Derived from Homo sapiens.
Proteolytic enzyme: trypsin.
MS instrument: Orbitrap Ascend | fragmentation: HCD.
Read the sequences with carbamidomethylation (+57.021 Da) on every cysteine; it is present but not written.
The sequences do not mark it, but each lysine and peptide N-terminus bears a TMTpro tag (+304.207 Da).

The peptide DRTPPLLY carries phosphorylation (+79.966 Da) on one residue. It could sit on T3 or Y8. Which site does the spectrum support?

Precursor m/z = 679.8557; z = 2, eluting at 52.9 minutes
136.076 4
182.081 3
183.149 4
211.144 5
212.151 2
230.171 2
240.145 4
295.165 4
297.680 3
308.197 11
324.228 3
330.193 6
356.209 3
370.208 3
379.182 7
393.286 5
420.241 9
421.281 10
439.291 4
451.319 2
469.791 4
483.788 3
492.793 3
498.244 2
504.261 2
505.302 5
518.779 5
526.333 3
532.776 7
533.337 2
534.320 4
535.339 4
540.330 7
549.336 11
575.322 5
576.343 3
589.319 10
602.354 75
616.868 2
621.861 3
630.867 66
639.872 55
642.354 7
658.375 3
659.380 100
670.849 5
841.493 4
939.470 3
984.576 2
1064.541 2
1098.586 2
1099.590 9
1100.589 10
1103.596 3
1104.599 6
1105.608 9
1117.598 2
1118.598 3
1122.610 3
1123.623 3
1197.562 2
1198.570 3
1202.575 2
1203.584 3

The modified site is T3, giving DRT[Phospho]PPLLY. Putting the modification on T3 matches b6^2 at 532.776, b7^2 at 589.319 and y5 at 602.354; putting it on Y8 does not.

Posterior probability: 0.98
Matched peaks: {"imm. Y": 136.076, "y1": 182.081, "PL-CO internal": 183.149, "PL internal": 211.144, "y2": 295.165, "PPL internal": 308.197, "PLL internal": 324.228, "b1": 420.241, "PPLL internal": 421.281, "b6-H3PO4^2": 483.788, "y4": 505.302, "b6^2": 532.776, "b7-H3PO4^2": 540.330, "b2": 576.343, "b7^2": 589.319, "y5": 602.354, "precursor-H3PO4^2": 630.867, "b3-H3PO4": 659.380, "precursor-H2O^2": 670.849, "y7-H3PO4": 841.493, "y7": 939.470, "b6": 1064.541}